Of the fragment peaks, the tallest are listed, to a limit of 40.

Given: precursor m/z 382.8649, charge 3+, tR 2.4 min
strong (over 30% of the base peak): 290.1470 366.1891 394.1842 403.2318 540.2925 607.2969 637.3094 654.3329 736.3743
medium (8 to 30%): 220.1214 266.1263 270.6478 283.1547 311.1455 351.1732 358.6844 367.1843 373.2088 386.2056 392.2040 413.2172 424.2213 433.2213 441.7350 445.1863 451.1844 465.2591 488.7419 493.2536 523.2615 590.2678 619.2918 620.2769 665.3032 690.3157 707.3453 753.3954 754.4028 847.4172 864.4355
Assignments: 266.1263 = b3 | 270.6478 = y4 2+ | 290.1470 = y2 | 366.1891 = a4 | 386.2056 = y3-NH3 | 394.1842 = b4 | 403.2318 = y3 | 413.2172 = internal-AQVN | 465.2591 = a5 | 493.2536 = b5 | 523.2615 = y4-NH3 | 540.2925 = y4 | 590.2678 = b6-NH3 | 607.2969 = b6 | 637.3094 = y5-NH3 | 654.3329 = y5 | 736.3743 = y6-NH3 | 753.3954 = y6 | 864.4355 = y7-NH3
Top candidate: HGAQVNHLDR, confident
Modified residues: none
Chemical formula: C47H75N19O15
Precursor error: +3.4 ppm
Intensity explained: 74%
Precursor neutral mass: 1145.573 Da
Order taken from the database: H1-A3, D9-R10

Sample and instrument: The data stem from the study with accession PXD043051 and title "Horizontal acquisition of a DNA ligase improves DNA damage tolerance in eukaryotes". This sample is of Adineta vaga origin. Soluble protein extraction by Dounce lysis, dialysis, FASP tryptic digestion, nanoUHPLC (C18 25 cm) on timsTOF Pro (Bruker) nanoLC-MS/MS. Experimental condition: material: whole animal soluble protein extract. Protein cleavage by trypsin. Source instrument: timsTOF Pro.